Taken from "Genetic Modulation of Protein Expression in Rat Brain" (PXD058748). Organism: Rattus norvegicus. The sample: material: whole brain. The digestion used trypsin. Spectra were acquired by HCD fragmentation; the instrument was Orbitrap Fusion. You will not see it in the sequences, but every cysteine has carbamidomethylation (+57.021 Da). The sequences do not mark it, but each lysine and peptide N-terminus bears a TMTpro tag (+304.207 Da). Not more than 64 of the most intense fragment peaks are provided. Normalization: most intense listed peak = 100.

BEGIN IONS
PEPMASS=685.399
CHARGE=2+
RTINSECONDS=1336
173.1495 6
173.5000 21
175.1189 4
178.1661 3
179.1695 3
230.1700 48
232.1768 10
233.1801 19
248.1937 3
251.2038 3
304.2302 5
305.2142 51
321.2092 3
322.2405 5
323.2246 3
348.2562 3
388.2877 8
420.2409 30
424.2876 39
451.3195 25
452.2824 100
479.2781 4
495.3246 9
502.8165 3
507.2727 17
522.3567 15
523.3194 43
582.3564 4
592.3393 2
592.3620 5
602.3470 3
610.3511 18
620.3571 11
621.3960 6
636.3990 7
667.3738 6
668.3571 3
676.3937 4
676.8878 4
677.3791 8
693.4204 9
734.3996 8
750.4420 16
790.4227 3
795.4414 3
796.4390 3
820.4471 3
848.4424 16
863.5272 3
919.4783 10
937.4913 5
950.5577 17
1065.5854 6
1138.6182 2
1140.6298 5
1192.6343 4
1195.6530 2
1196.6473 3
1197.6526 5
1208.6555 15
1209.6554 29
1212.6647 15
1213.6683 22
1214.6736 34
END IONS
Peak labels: 451.3195 -> y1 +K, 522.3567 -> y2 +A, 636.3990 -> y3 +N, 693.4204 -> y4 +G, 750.4420 -> y5 +G, 863.5272 -> y6 +L, 950.5577 -> y7 +S, 420.2409 -> b1 +D, 507.2727 -> b2 +S, 620.3571 -> b3 +L, 677.3791 -> b4 +G, 734.3996 -> b5 +G, 848.4424 -> b6 +N, 919.4783 -> b7 +A, 602.3470 -> b3-H2O, 479.2781 -> a2, 592.3620 -> a3, 820.4471 -> a6, 676.3937 -> p-H2O++, 676.8878 -> p-NH3++, 305.2142 -> intact tag
First choice: DSLGGNAK [0.99]
Mods: only the fixed ones
Formula: C46[13C]14H102N12[15N]4O19
Calculated monoisotopic mass: 1368.7858 Da
Bond coverage: 7 of 7
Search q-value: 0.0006